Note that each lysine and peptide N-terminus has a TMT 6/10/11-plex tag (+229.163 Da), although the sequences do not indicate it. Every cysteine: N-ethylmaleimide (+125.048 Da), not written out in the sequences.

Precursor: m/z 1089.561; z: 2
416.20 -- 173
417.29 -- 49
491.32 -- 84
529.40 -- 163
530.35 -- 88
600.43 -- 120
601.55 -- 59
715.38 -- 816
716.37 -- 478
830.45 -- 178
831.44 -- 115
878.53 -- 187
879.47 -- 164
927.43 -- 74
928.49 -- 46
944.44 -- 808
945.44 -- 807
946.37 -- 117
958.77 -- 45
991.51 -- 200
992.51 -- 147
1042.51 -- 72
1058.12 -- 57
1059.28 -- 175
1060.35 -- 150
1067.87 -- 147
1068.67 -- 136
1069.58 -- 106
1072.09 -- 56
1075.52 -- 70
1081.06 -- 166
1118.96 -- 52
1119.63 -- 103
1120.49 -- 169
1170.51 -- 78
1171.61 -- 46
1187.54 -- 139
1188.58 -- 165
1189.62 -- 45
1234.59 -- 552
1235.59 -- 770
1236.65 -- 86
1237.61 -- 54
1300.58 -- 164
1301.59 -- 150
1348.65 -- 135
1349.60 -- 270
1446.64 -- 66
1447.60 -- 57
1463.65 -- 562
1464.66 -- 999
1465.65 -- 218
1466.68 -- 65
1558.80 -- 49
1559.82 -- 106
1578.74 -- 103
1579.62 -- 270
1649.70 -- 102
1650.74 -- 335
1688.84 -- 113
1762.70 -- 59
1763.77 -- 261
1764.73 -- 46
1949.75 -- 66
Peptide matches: {"WLADYLQDNPIETSGAR": "99%"}
Modified residues: only the fixed ones; Calculated monoisotopic mass: 2177.0956 Da; Backbone bonds with an ion: 11 of 16; Organism: Mus musculus; Order not fixed by the main ion series: P10-I11, T13-R17
Marked peaks: b1 416.20, b1 iso1 417.29, y5 491.32, b2 529.40, b3 600.43, b3 iso1 601.55, b4 715.38, b4 iso1 716.37, y8 830.45, y8 iso1 831.44, b5 878.53, y9-NH3 927.43, y9-NH3 iso1 928.49, y9 944.44, b6 991.51, b6 iso1 992.51, y10-NH3 1042.51, b7 1119.63, y11-NH3 1170.51, y11-NH3 iso1 1171.61, y11 1187.54, b8 1234.59, y12 1300.58, y12 iso1 1301.59, b9 1348.65, y13-NH3 1446.64, y13-NH3 iso1 1447.60, y13 1463.65, b11 1558.80, y14 1578.74, y15 1649.70, y16 1762.70

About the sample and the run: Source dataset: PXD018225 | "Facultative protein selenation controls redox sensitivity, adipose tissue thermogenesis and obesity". Organism: Mus musculus. Digested with trypsin. MS/MS on LTQ Orbitrap Velos, fragmentation by CID. Low-resolution MS/MS; allow 0.5 m/z on fragment masses.